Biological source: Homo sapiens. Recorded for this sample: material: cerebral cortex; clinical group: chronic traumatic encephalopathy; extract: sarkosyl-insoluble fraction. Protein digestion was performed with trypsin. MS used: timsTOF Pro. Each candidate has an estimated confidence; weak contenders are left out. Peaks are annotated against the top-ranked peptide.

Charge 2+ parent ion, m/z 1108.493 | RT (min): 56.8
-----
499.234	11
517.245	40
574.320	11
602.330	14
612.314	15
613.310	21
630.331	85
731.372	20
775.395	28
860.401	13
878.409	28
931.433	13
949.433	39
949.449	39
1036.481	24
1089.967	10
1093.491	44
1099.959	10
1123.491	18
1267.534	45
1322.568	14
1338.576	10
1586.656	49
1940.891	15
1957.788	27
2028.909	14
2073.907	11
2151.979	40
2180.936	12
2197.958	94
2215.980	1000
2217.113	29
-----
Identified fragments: y(5)+ at 574.320; y(7)+ at 775.395; y(8)+ at 949.433; y(9)+ at 1036.481; y(10)+ at 1093.491; y(12)+ at 1338.576; y(14)+ at 1586.656; y(17)+ at 1940.891; b(5)+ at 517.245; b(6)+ at 630.331; b(7)+ at 731.372; b(8)+ at 878.409; b(9)+ at 949.449; b(10)+ at 1123.491; b(12)+ at 1267.534; b(5)-H2O+ at 499.234; b(6)-H2O+ at 612.314; b(6)-NH3+ at 613.310; b(8)-H2O+ at 860.401; b(9)-H2O+ at 931.433; a(6)+ at 602.330; parent+ at 2215.980
Candidates, best first:
  GMSQLITM[+15.9949]AC[+71.0371]GSC[+71.0371]SNENALK - near certain
Modified residues: oxidation on M8, propionamide on C10 and propionamide on C13; Elemental formula: C87H150N26O33S4; Explained intensity: 86%; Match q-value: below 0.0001; Species: Homo sapiens; Order not shown by the fragments: G1-S3, Q4-L5, S14-N15, E16-K20